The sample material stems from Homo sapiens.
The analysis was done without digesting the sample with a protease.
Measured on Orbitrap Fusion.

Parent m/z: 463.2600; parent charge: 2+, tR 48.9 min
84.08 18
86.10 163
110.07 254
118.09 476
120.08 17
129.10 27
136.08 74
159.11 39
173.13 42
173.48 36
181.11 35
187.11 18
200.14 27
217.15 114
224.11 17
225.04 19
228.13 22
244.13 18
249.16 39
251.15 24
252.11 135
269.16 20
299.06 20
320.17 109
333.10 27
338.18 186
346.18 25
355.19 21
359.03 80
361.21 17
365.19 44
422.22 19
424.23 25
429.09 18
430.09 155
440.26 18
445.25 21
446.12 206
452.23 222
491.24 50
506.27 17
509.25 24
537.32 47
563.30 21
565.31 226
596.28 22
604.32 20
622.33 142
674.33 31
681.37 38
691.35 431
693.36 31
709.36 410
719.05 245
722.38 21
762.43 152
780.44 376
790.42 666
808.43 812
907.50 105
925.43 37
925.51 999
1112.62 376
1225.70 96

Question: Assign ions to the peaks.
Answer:
y(1) +V	118.09
y(2) +V	217.15
y(4) +GS	361.21
b(3) +SLH	338.18
b(4) +N	452.23
b(5) +I	565.31
b(6) +G	622.33
b(7) +S	709.36
b(7)(2+)	355.19
b(8) +V	808.43
b(3)-18	320.17
b(6)-18	604.32
b(7)-18	691.35
b(7)-18(2+)	346.18
b(8)-18	790.42
a(2)	173.13
a(4)	424.23
a(5)	537.32
a(7)	681.37
a(8)	780.44
prec	925.51
internal-SV-28	159.11
internal-SV	187.11
internal-NI-28	200.14
internal-HN-28	224.11
internal-NI	228.13
internal-GSV	244.13
internal-LH	251.15
internal-HN	252.11
internal-LHN	365.19
internal-HNIG	422.22
immonium L/I	86.10
immonium H	110.07

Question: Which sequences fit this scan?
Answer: SLHNIGSVV [very high, 99%]

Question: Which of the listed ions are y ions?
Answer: y1, y2 and y4.